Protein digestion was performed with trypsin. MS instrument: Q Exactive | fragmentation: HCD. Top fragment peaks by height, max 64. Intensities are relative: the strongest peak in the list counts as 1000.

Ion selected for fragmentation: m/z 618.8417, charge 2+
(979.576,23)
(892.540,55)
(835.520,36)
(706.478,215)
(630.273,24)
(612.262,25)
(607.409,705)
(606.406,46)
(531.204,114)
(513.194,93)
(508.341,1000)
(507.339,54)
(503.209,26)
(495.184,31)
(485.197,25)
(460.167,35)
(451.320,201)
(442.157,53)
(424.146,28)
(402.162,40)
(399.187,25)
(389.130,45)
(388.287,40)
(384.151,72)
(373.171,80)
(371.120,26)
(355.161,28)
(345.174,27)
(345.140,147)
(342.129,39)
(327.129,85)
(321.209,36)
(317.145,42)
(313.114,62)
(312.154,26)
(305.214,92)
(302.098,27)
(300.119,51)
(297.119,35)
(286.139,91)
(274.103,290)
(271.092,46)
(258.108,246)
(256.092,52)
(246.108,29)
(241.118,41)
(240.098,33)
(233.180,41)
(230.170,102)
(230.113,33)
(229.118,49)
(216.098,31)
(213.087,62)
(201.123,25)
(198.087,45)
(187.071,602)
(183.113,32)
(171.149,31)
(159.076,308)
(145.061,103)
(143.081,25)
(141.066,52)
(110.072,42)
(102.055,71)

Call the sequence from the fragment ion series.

The precursor is at m/z 618.8417, its charge is 2+, and its neutral mass is 1235.669 Da.

Stepping through the y ions from the C-terminus, beginning from water plus a proton (19.018):
y1 451.320: +432.302 = K(+304.21)
y2 508.341: +57.021 = G
y3 607.409: +99.068 = V
y4 706.478: +99.069 = V
y5 835.520: +129.042 = E
y6 892.540: +57.020 = G
y7 979.576: +87.036 = S
Gap from the last y ion to MH+: 257.10 = a gap that could be A + W, or C(+57.02) + P, or E + Q

b ladder as read from the N-terminus, with a proton (1.007) as the base:
b 187.071: +186.064 = a gap that could be W, or A + D, or E + G
b 258.108: +71.037 = A
b 345.140: +87.032 = S
b 402.162: +57.022 = G
b 531.204: +129.042 = E
b 630.273: +99.069 = V
Remaining mass between the last b ion and MH+ - H2O: 588.39 = a gap that could be K(+304.21) + R

Result: {186.064}ASGEVVGK[+304.2071], incomplete where a mass is shown.

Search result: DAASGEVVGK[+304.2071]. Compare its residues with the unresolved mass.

Gap 186.064 -> DA (186.064)
Total: 1235.668 Da calculated, 1235.669 Da from the precursor.

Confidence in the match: secure, 99%
Explained peaks: imm. E at 102.055, internal-AA at 143.081, internal-SG at 145.061, a(2)+ at 159.076, b(2)+ at 187.071, internal-ASG-H2O at 198.087, internal-EV-CO at 201.123, internal-ASG at 216.098, internal-EV at 229.118, a(3)+ at 230.113, b(3)-H2O+ at 240.098, internal-SGE-H2O at 256.092, b(3)+ at 258.108, internal-SGE at 274.103, internal-GEV at 286.139, cleaved tag at 305.214, a(4)+ at 317.145, b(4)-H2O+ at 327.129, b(4)+ at 345.140, internal-SGEV at 373.171, b(5)-H2O+ at 384.151, b(5)+ at 402.162, y(1)+ at 451.320, a(6)+ at 503.209, y(2)+ at 508.341, b(6)-H2O+ at 513.194, b(6)+ at 531.204, y(3)+ at 607.409, b(7)-H2O+ at 612.262, b(7)+ at 630.273, y(4)+ at 706.478, y(5)+ at 835.520, y(6)+ at 892.540, y(7)+ at 979.576